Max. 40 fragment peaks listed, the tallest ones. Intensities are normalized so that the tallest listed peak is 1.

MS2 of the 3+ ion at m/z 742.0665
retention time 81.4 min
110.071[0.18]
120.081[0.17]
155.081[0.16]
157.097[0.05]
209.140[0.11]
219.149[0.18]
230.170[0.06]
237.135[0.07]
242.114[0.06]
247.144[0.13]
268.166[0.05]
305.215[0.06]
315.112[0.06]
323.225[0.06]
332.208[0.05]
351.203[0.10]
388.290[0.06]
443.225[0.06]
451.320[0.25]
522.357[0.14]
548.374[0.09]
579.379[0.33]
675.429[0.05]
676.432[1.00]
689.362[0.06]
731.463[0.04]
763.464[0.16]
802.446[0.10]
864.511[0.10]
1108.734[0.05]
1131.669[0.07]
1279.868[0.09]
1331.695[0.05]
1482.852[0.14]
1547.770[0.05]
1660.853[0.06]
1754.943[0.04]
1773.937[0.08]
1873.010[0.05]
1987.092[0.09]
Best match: FVLSGANIMC[Carbamidomethyl]PGLTSPGAK[TMTpro]
Assignment confidence: 0.99
Alternatives: none found
PTMs: carbamidomethylation on C10 and a TMTpro tag on K19
Calculated mass: 2223.1716 Da
Precursor mass error: +2.7 ppm
Backbone bonds with an ion: 10 of 18
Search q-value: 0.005
Protein: Malignant T-cell-amplified sequence 1 (Mcts1, Q4G009)
Protein positions: 105-123
Protein's organism: Rattus norvegicus
Precursor neutral mass: 2223.178 Da
Assignments: 451.320 is y1 | 522.357 is y2 | 579.379 is y3 | 676.432 is y4 | 763.464 is y5 | 864.511 is y6 | 1131.669 is y9 | 247.144 is b2 | 689.362 is b7 | 802.446 is b8 | 219.149 is a2 | 155.081 is internal PG | 242.114 is internal SPG | 268.166 is internal PGL | 315.112 is internal C[Carbamidomethyl]PG | 120.081 is Imm-F | 305.215 is tag ion

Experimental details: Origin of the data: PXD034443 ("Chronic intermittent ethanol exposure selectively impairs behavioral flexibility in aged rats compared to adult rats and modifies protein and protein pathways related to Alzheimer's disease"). The biological material was derived from Rattus norvegicus. Sample details: material: hippocampus; time: young adult (8 weeks old at start); tmt mix: ethanol gavage and water gavage rats; fraction: 16. Proteolysis was carried out with trypsin. The mass spectrometer used for acquisition was Q Exactive HF.